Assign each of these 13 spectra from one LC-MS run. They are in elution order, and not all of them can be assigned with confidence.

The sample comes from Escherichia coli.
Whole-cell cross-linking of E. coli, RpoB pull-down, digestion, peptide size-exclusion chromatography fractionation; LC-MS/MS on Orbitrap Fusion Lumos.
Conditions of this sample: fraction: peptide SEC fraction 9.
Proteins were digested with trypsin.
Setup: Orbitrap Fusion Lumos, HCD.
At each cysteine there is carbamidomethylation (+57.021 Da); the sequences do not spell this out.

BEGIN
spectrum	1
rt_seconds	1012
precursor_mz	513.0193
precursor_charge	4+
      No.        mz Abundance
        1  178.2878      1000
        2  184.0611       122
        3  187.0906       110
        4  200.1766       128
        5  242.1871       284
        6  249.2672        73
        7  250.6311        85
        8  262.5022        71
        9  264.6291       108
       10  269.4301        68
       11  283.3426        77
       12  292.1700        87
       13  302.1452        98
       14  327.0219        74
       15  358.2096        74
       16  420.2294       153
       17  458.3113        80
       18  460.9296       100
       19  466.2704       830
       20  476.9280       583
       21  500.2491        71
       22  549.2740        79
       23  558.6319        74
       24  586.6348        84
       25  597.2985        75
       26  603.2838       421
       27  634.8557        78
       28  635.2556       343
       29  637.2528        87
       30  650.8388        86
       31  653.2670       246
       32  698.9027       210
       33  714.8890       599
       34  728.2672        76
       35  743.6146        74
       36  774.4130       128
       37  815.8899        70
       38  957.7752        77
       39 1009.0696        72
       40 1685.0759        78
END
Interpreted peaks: no ion series assigned
Proposed peptide: none found

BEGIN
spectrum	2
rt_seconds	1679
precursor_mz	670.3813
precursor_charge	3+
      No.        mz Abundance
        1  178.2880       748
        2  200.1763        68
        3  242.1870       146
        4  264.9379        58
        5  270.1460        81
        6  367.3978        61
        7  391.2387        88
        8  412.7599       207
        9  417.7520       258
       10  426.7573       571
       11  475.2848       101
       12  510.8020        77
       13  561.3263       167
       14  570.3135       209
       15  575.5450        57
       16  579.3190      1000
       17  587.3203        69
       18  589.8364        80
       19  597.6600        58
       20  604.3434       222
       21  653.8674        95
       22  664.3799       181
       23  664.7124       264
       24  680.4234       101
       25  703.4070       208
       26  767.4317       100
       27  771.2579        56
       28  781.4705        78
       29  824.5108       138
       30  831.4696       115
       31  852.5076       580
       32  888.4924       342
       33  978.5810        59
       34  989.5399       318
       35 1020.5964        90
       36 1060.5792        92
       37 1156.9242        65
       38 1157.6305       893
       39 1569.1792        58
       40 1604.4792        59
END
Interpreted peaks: 604.3434: y5; 703.4070: y6 +V; 831.4696: y7 +Q; 888.4924: y8 +G; 989.5399: y9 +T; 1060.5792: y10 +A; 1157.6305: y11 +P; 579.3190: y11++; 680.4234: b7; 781.4705: b8 +T; 391.2387: b8++; 852.5076: b9 +A; 426.7573: b9++; 475.2848: b10++ +P; 1020.5964: b11 +A; 510.8020: b11++; 561.3263: b12++ +T; 589.8364: b13++ +G; 653.8674: b14++ +Q; 767.4317: b16++ +VQ; 587.3203: y5-NH3; 570.3135: y11-H2O++; 417.7520: b9-H2O++; 824.5108: a9; 664.3799: parent-H2O+++; 664.7124: parent-NH3+++; 270.1460: int. TAP
Proposed peptide: GRKPAVATAPATGQVQSLTR
Confidence in the match: 99%
Other candidates: -
Theoretical neutral mass: 2008.1178 Da
Backbone bonds with an ion: 10 of 19
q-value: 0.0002
Order not fixed by the main ion series: G1-A7, S17-R20

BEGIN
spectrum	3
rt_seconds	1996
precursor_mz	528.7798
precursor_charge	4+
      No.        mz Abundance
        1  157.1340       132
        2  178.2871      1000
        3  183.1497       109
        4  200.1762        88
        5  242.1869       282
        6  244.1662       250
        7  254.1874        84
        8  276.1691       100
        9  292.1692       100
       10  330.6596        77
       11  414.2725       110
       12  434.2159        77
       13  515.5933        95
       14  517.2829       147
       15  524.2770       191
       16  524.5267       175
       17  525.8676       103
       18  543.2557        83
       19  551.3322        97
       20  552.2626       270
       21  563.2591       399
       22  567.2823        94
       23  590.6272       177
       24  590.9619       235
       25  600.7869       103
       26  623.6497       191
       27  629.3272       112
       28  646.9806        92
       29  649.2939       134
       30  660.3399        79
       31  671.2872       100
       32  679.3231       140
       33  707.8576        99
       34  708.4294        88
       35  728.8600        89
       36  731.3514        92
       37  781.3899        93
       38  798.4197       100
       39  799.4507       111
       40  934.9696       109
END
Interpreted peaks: 244.1662: y2 +PK; 414.2725: y4 +AV; 551.3322: y5 +H; 276.1691: y5++; 799.4507: y7 +TF; 517.2829: y14+++; 434.2159: b4; 563.2591: b5 +E; 330.6596: b6++ +P; 731.3514: b7 +A; 552.2626: b10++ +EKD; 600.7869: b11++ +P; 707.8576: b13++ +IT; 781.3899: b14++ +F; 590.6272: b16+++ +HA; 934.9696: b17++ +V; 623.6497: b17+++; 543.2557: b10-H2O++; 524.2770: parent-H2O++++; 524.5267: parent-NH3++++; 590.9619: b16+++ isotope
Proposed peptide: GRGYEPAEKDPITFHAVPK
Confidence in the match: 99%
Other candidates: -
Theoretical neutral mass: 2111.0800 Da
Backbone bonds with an ion: 12 of 18
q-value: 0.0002
Order not fixed by the main ion series: G1-Y4, E8-D10, P18-K19

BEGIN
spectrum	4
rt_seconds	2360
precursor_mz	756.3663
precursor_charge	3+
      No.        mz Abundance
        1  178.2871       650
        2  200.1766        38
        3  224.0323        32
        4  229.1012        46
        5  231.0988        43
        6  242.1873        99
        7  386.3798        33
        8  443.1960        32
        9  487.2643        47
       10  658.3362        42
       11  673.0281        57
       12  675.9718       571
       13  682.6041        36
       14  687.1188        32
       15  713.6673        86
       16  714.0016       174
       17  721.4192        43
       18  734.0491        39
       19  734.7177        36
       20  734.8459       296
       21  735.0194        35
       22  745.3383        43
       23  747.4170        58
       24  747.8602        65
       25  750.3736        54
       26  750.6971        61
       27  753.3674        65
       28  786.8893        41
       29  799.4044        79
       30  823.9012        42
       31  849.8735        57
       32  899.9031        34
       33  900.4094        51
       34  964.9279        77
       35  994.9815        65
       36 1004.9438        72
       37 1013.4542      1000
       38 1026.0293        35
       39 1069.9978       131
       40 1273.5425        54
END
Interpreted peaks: 487.2643: y4; 753.3674: y6 +HE; 734.8459: y12++; 849.8735: y14++ +DD; 964.9279: y16++ +MV; 1013.4542: y17++ +P; 675.9718: y17+++; 1069.9978: y18++ +L; 713.6673: y18+++; 242.1873: b2 +KL; 799.4044: b7; 1004.9438: y17-NH3++; 750.6971: parent-NH3+++; 229.1012: int. PM; 443.1960: int. PMVD; 714.0016: y18+++ isotope
Proposed peptide: KLPMVDDLRDESDHENPTR
Confidence in the match: 90%
Other candidates: -
Theoretical neutral mass: 2266.0648 Da
Backbone bonds with an ion: 7 of 18
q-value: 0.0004
Order not fixed by the main ion series: M4-V5, L8-D13, H14-E15, N16-R19

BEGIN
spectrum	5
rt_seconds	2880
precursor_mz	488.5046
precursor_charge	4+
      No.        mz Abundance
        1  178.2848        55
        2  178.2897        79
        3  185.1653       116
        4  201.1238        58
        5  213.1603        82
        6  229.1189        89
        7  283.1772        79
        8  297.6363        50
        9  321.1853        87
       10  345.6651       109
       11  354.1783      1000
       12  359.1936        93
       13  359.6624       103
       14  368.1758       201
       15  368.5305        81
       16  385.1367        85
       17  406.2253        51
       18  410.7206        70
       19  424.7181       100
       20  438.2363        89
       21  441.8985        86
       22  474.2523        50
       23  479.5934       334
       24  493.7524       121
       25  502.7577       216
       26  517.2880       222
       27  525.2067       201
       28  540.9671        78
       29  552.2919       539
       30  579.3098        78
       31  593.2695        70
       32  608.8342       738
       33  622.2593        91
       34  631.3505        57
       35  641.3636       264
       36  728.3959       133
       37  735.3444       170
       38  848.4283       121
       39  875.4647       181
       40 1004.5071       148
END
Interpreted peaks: 359.1936: y3 +PDK; 641.3636: y6 +PGK; 321.1853: y6++; 728.3959: y7 +S; 875.4647: y8 +F; 438.2363: y8++; 1004.5071: y9 +E; 502.7577: y9++; 552.2919: y10++ +V; 368.5305: y10+++; 608.8342: y11++ +L; 406.2253: y11+++; 525.2067: b5; 622.2593: b6 +P; 735.3444: b7 +L; 368.1758: b7++; 848.4283: b8 +L; 424.7181: b8++; 474.2523: b9++ +V; 493.7524: y9-H2O++; 359.6624: b7-NH3++; 185.1653: int. LV-CO; 201.1238: int. VE-CO; 213.1603: int. LV; 229.1189: int. VE; 283.1772: int. PGK
Proposed peptide: ASDHNPLLVEFSPGKPDK
Confidence in the match: 99%
Other candidates: -
Theoretical neutral mass: 1949.9847 Da
Backbone bonds with an ion: 9 of 17
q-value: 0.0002
Order not fixed by the main ion series: A1-N5, P13-K15, P16-K18

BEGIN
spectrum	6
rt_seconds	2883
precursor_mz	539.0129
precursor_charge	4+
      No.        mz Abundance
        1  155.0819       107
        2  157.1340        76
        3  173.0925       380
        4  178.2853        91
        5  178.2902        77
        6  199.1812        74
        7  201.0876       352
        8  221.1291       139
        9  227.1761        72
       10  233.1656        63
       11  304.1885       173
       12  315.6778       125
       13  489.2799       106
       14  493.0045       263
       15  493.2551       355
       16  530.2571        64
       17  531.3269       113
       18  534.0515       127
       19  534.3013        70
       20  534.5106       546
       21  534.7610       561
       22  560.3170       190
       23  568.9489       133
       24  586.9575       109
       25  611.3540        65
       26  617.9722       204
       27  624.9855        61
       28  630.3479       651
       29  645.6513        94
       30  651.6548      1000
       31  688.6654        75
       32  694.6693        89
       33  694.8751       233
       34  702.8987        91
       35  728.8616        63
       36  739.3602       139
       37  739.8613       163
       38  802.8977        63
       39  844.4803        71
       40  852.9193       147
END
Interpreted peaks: no ion series assigned
Proposed peptide: no reliable match

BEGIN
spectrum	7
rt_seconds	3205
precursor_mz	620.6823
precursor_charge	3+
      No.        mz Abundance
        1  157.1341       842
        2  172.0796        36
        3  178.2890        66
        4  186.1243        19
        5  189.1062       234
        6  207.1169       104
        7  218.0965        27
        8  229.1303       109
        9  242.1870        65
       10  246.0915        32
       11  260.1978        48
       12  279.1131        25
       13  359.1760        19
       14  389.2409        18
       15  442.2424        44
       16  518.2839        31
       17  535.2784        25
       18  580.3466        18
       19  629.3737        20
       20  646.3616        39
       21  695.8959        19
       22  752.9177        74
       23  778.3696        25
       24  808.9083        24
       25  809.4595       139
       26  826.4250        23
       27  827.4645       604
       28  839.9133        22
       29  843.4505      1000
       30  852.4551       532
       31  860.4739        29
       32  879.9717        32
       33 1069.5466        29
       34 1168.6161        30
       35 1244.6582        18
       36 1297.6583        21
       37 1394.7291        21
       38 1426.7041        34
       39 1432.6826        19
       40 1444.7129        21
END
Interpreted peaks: no ion series assigned
Proposed peptide: no reliable match

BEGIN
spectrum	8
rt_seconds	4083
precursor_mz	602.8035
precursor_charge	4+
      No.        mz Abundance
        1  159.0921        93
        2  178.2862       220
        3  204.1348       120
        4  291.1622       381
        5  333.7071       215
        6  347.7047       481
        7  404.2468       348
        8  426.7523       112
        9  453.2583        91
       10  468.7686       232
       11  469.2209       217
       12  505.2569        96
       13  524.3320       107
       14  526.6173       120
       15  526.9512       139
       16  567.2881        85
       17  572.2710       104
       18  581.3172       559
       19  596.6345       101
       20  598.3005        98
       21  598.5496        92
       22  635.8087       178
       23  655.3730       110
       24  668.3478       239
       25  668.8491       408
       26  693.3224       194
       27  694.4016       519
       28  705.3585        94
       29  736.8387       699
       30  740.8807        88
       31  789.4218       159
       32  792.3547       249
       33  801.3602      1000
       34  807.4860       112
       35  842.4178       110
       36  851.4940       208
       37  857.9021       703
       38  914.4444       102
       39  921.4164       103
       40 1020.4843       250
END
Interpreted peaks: 204.1348: y2 +GK; 705.3585: y6; 842.4178: y7 +H; 635.8087: y11++; 693.3224: y12++ +D; 736.8387: y13++ +S; 801.3602: y14++ +E; 857.9021: y15++ +L; 572.2710: y15+++; 914.4444: y16++ +I; 453.2583: b4; 581.3172: b5 +Q; 291.1622: b5++; 694.4016: b6 +I; 347.7047: b6++; 807.4860: b7 +L; 404.2468: b7++; 468.7686: b8++ +E; 792.3547: y14-H2O++; 598.3005: parent-H2O++++; 598.5496: parent-NH3++++; 159.0921: Imm-W
Proposed peptide: ARPQQILESDAEDIHSWVEGK
Confidence in the match: 99%
Other candidates: -
Theoretical neutral mass: 2407.1768 Da
Backbone bonds with an ion: 10 of 20
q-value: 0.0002
Order not fixed by the main ion series: A1-Q4, A11-I14, S16-E19, G20-K21

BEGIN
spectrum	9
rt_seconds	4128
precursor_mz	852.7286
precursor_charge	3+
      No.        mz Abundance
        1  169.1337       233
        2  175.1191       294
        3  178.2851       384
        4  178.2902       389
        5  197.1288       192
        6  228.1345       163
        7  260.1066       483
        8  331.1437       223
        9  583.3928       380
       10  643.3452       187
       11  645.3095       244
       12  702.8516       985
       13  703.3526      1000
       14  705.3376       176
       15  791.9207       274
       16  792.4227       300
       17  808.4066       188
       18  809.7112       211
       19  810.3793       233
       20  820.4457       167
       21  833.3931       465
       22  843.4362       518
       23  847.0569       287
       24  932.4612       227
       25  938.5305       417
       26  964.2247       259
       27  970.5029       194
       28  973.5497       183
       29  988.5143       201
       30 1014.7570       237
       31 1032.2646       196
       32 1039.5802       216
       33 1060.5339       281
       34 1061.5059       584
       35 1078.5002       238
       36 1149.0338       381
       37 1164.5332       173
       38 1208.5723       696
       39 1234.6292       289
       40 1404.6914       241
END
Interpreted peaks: no ion series assigned
Proposed peptide: unidentified

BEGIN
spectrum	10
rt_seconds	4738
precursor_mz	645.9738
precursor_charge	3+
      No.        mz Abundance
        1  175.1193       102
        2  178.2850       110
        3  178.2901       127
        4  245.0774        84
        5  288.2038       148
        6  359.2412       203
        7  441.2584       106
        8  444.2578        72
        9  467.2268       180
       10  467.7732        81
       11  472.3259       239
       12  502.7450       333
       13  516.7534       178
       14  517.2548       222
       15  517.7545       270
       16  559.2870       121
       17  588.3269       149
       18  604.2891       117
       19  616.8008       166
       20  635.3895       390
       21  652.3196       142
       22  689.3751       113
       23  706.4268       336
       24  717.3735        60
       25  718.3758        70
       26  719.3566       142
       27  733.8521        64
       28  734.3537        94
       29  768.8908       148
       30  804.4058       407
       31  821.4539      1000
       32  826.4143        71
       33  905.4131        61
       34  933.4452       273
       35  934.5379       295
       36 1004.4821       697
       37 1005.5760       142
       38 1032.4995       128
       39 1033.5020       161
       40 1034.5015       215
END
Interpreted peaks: 175.1193: y1 +R; 444.2578: y4 +APT; 604.2891: y5 +C; 717.3735: y6 +L; 1032.4995: y9 +PSM; 516.7534: y9++; 517.2548: y9++ isotope; 517.7545: y9++ 2nd isotope; 1033.5020: y9 isotope
Proposed peptide: MENDSTLLPSMLCAPTR
Confidence in the match: 85%
Other candidates: -
Theoretical neutral mass: 1934.8900 Da
Backbone bonds with an ion: 5 of 16
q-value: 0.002
Order not fixed by the main ion series: M1-L8, P9-M11, A14-T16

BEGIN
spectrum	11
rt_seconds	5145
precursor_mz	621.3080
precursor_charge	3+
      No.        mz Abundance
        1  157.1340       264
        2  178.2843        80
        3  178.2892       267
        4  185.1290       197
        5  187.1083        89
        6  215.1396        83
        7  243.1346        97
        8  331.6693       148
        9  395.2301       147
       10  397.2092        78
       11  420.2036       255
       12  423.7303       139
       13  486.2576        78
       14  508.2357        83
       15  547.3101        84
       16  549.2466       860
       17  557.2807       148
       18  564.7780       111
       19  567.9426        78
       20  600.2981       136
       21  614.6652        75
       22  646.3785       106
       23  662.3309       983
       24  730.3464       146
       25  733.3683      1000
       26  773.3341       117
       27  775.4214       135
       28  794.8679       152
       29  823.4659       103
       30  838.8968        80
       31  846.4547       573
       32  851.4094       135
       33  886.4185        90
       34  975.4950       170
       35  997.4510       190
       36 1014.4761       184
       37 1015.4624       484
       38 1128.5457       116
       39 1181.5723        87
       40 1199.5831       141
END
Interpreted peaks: no ion series assigned
Proposed peptide: no confident match

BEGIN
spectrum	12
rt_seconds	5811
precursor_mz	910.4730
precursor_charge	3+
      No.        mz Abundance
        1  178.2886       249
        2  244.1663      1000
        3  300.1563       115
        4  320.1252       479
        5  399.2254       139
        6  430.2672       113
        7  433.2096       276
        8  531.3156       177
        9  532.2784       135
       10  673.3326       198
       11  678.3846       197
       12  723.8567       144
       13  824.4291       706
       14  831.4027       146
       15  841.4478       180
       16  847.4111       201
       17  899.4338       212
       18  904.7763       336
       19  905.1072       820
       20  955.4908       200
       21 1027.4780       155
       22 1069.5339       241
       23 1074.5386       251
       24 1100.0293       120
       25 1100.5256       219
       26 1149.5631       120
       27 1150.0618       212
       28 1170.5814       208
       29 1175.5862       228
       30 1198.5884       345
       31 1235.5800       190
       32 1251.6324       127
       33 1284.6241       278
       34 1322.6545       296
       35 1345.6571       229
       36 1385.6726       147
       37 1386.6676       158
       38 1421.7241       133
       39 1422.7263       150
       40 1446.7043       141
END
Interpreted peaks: no ion series assigned
Proposed peptide: no peptide assigned

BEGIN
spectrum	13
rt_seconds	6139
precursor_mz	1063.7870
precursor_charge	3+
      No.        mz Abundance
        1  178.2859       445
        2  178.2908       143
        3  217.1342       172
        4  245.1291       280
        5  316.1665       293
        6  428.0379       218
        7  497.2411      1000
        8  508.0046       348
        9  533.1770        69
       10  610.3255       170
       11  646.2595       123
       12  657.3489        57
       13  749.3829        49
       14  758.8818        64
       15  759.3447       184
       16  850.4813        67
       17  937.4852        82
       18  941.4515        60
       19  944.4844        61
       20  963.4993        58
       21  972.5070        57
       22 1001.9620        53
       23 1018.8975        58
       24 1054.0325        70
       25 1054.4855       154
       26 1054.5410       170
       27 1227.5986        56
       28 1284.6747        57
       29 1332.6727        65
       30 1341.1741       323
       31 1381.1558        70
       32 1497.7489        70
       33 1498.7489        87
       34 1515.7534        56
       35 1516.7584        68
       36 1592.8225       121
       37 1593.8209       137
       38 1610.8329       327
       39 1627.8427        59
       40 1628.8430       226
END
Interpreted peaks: no ion series assigned
Proposed peptide: unknown